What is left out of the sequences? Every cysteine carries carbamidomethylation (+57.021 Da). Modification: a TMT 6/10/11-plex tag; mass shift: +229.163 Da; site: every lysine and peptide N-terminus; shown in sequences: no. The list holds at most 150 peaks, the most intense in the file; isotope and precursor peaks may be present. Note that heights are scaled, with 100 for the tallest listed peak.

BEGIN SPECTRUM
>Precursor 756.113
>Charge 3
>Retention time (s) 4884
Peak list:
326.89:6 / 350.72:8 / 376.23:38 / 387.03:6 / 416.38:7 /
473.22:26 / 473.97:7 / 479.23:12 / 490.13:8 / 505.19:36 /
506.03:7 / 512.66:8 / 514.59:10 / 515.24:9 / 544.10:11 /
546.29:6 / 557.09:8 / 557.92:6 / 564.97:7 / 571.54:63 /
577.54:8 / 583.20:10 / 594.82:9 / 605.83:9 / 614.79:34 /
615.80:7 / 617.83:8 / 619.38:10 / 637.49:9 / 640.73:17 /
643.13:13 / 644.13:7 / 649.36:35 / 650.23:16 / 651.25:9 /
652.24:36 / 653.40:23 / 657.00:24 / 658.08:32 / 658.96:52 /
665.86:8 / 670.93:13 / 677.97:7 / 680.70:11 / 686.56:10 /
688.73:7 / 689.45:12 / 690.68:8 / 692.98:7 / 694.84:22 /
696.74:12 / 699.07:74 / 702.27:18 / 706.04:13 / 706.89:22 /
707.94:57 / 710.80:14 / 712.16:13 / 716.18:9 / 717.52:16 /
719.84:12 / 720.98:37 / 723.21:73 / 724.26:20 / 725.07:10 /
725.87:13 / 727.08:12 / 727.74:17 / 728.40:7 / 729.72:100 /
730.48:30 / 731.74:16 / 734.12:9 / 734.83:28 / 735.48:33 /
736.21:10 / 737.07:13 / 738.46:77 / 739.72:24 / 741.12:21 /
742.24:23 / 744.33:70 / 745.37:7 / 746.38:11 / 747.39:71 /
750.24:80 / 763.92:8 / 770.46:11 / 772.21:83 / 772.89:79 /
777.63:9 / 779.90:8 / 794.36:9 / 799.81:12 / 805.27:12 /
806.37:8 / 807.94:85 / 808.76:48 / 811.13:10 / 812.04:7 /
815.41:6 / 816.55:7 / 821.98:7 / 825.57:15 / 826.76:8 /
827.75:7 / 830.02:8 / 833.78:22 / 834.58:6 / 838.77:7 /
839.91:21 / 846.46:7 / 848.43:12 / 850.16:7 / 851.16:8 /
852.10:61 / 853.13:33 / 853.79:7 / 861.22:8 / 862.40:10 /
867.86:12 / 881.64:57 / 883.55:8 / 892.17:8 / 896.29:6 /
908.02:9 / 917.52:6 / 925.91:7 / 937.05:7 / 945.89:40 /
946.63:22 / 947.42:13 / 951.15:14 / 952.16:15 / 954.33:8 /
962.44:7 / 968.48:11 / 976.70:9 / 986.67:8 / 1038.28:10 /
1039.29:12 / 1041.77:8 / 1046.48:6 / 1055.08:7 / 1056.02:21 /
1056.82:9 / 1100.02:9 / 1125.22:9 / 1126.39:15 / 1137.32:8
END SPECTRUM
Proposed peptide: KLQEALSSVEAFEK 99%
Monoisotopic mass: 2265.3189 Da; Share of listed intensity explained: 30%; Bonds covered: 9 of 13; Protein: Trafficking protein particle complex subunit 10 (Trappc10, Q3TLI0); Organism: Mus musculus; Residues whose order the peaks leave open: K1-Q3, E4-L6
Peak assignments:
376.23	y1
505.19	y2
506.03	y2 isotope
571.54	b6^2
614.79	b7^2
652.24	y3
658.08	b8^2
707.94	b9^2
719.84	y11^2
723.21	y4
724.26	y4 isotope
750.24	precursor-18^3
772.21	b10^2
807.94	b11^2
852.10	y5
853.13	y5 isotope
881.64	b12^2
945.89	b13^2

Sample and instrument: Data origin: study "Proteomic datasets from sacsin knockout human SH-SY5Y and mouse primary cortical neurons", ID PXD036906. Organism(s): Mus musculus. The enzyme used for digestion was trypsin. Fragmentation was done with CID. MS2 resolution: low (0.5 m/z tolerance).